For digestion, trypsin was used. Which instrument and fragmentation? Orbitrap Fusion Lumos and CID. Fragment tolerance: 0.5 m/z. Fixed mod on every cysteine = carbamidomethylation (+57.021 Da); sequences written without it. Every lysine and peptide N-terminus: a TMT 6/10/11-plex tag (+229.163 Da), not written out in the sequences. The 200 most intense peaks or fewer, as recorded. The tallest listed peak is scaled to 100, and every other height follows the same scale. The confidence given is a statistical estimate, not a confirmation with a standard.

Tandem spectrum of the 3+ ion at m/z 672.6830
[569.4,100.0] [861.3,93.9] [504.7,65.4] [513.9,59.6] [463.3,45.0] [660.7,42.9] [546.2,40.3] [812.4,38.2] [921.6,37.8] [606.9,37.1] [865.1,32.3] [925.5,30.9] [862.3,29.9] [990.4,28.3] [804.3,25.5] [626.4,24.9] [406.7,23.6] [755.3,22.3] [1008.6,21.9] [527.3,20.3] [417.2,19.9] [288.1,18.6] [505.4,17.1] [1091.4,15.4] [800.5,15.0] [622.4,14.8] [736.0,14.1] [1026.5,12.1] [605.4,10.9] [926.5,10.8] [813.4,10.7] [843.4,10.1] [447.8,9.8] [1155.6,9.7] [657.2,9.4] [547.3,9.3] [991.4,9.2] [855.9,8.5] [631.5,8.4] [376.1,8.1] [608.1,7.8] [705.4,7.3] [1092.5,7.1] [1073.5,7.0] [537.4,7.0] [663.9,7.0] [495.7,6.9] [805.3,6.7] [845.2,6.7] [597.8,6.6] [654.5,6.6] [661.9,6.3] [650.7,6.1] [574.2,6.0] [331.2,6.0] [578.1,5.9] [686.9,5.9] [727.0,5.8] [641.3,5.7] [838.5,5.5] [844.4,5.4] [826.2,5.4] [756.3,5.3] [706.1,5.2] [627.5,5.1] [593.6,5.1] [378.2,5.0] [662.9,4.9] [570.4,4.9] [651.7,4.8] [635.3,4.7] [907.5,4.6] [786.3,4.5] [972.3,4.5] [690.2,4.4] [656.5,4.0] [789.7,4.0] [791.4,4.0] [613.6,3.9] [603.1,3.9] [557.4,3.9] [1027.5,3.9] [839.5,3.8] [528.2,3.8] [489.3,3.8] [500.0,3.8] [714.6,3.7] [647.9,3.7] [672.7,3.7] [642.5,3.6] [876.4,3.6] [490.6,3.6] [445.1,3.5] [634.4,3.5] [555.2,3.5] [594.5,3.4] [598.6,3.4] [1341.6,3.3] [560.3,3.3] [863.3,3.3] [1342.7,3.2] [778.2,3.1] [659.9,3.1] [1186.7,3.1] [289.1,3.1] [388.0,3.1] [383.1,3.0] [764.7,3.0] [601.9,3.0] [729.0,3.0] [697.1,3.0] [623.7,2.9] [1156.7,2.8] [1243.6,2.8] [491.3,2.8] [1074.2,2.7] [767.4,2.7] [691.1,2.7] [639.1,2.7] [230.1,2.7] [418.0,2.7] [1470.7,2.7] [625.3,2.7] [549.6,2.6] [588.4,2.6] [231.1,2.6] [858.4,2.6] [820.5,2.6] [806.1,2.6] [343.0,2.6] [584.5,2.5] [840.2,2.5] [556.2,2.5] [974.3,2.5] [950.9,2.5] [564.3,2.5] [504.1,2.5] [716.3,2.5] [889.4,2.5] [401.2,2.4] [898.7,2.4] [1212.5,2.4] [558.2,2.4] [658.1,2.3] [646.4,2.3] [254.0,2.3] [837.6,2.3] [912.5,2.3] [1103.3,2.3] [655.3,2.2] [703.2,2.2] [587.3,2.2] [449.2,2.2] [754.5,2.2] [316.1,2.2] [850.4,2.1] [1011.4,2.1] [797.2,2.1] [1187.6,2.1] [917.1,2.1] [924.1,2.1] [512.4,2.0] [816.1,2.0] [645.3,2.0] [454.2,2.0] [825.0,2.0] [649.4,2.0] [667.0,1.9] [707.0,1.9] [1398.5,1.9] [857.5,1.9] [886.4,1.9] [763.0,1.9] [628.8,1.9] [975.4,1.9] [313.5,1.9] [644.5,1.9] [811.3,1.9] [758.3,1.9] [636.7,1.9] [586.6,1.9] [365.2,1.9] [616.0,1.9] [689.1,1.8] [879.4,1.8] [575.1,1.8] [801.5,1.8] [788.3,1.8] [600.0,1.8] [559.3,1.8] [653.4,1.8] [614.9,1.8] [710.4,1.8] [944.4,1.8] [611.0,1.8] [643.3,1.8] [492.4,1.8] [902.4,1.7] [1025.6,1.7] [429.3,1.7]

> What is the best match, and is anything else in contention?
TPVVEGLTEGEEEELR, 99%

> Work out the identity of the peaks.
  288.1 y2
  417.2 y3
  546.2 y4
  804.3 y6
  861.3 y7
  990.4 y8
  1091.4 y9
  631.5 y11++
  331.2 b1
  527.3 b3
  626.4 b4
  755.3 b5
  812.4 b6
  406.7 b6++
  925.5 b7
  463.3 b7++
  1026.5 b8
  513.9 b8++
  1155.6 b9
  1212.5 b10
  606.9 b10++
  1341.6 b11
  1470.7 b12
  736.0 b12++
  800.5 b13++
  865.1 b14++
  921.6 b15++
  657.2 y5-H2O
  622.4 y11-H2O++
  504.7 b8-H2O++
  569.4 b9-H2O++
  855.9 b14-H2O++
  843.4 y15++ or y7-H2O
  418.0 y3 isotope
  547.3 y4 isotope
  627.5 b4 isotope
  658.1 y5-H2O isotope
  756.3 b5 isotope
  805.3 y6 isotope
  813.4 b6 isotope
  862.3 y7 isotope
  926.5 b7 isotope
  991.4 y8 isotope
  1027.5 b8 isotope
  1092.5 y9 isotope
  1156.7 b9 isotope
  1342.7 b11 isotope

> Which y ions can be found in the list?
y2, y3, y4, y6, y7, y8, y9 and y11.

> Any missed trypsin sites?
Missed sites: 0.